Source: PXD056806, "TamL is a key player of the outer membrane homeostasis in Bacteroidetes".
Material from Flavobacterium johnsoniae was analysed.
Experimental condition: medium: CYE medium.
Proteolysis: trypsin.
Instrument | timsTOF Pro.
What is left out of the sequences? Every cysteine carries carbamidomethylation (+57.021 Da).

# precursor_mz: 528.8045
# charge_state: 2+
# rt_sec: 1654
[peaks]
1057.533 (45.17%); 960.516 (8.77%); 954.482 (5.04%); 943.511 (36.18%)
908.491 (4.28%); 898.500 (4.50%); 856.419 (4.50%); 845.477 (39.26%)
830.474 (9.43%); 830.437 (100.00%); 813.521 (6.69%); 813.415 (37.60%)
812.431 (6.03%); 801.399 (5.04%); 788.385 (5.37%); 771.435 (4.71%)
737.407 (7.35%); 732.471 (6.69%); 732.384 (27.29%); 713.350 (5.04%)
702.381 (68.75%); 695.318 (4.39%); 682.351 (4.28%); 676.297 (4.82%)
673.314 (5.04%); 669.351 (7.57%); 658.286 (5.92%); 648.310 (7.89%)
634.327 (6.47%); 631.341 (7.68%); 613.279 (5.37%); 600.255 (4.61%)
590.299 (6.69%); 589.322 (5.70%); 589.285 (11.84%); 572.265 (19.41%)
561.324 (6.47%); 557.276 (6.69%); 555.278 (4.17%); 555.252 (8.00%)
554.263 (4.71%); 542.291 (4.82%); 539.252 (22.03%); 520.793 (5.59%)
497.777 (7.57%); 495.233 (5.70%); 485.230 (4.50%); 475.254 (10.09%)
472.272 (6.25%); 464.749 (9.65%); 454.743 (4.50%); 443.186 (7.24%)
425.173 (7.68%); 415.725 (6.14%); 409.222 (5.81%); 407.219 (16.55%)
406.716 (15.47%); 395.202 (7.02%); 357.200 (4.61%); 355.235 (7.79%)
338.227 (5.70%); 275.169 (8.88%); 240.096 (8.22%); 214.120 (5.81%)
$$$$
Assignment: IIQINAEQK (0.99)
Monoisotopic mass: 1055.5975 Da
Mass error: -2.9 ppm
Share of listed intensity explained: 45%
Protein match: Ligand-binding SRPBCC domain-containing protein (SAMN05444388_10342, A0A1M7E1F1)
Residues: 159-167
Precursor neutral mass: 1055.594 Da
Ions assigned: y2 at 275.169, b3 at 355.235, y7-H2O 2+ at 406.716, y7 2+ at 415.725, internal-NAEQ at 443.186, y8 2+ at 472.272, y4 at 475.254, y5-NH3 at 572.265, y5 at 589.285, y6 at 702.381, y7-H2O at 812.431, y7-NH3 at 813.415, y7 at 830.437, y8 at 943.511